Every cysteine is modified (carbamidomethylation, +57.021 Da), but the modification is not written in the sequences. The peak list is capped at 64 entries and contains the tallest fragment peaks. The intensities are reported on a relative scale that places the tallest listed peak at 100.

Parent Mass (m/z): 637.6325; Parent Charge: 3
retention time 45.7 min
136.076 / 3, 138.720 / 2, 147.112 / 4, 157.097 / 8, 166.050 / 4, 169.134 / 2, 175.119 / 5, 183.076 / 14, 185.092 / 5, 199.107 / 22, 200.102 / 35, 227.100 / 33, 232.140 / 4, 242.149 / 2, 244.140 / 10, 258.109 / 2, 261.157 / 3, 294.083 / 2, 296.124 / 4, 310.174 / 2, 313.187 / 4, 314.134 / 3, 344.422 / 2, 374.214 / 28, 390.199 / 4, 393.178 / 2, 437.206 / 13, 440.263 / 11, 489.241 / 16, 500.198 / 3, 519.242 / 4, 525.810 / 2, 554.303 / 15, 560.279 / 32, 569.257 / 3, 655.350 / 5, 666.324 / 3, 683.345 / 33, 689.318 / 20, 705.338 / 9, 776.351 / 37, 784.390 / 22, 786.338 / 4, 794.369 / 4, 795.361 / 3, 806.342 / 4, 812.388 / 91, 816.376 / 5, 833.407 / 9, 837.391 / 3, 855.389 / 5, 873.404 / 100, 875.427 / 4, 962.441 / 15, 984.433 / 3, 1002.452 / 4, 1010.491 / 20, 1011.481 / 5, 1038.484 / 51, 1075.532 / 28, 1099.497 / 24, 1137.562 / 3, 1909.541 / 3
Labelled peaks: 175.119 = y1, 232.140 = y2, 374.214 = y4, 489.241 = y5, 560.279 = y6, 689.318 = y7, 776.351 = y8, 873.404 = y9, 437.206 = y9^2+, 1002.452 = y10, 1099.497 = y11, 244.140 = b2, 440.263 = b4, 554.303 = b5, 683.345 = b6, 812.388 = b7, 1038.484 = b9, 855.389 = y9-18, 984.433 = y10-18, 666.324 = b6-17, 795.361 = b7-17, 655.350 = a6, 784.390 = a7, 1010.491 = a9, 157.097 = PS-28 internal, 185.092 = PS internal, 200.102 = AAG internal, 258.109 = ADA internal, 296.124 = EPS-18 internal, 314.134 = EPS internal, 500.198 = PSEAD internal, 569.257 = PVNEE internal
Best match: SRPVNEEPEPSEADAAGR (prob. 99%)
Monoisotopic mass: 1909.8766 Da | Mass error: -0.5 ppm | Share of listed intensity explained: 75% | Backbone bonds with an ion: 14 of 17 | Taxon: Mus musculus | Stretches of unproven order: S1-R2, P3-V4

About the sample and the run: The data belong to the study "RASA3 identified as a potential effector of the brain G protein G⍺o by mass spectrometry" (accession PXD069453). Sample species: Mus musculus. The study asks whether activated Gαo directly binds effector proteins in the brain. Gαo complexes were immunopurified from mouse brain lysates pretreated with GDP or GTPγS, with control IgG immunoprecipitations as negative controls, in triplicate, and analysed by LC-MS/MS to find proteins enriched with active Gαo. Cleaved with trypsin. MS/MS on Q Exactive Plus, fragmentation by HCD.